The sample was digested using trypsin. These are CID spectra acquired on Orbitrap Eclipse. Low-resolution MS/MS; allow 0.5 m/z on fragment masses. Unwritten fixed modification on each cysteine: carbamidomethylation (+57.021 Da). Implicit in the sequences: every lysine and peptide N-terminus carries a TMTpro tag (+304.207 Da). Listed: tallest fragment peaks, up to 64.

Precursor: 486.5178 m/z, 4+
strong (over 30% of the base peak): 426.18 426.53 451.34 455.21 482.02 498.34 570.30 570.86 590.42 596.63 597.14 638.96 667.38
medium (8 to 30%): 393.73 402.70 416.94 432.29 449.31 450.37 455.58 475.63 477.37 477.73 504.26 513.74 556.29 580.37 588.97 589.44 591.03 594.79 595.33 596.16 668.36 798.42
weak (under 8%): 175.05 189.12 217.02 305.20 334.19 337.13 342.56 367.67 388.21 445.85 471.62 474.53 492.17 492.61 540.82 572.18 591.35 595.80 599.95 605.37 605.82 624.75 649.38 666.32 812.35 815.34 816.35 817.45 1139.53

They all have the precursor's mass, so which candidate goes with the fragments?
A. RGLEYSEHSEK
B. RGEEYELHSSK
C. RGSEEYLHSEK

C fits best. Match counts for b and y ions: 12 for A, 4 for B and 17 for C.

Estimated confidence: firm, 99%
Annotated peaks:
m/z 451.34: y1
m/z 580.37: y2
m/z 667.38: y3
m/z 334.19: y3^2+
m/z 402.70: y4^2+
m/z 540.82: y6^2+
m/z 367.67: b4^2+
m/z 432.29: b5^2+
m/z 513.74: b6^2+
m/z 1139.53: b7
m/z 570.30: b7^2+
m/z 638.96: b8^2+
m/z 426.53: b8^3+
m/z 455.21: b9^3+
m/z 498.34: b10^3+
m/z 649.38: y3-H2O
m/z 482.02: precursor-H2O^4+
m/z 668.36: y3 isotope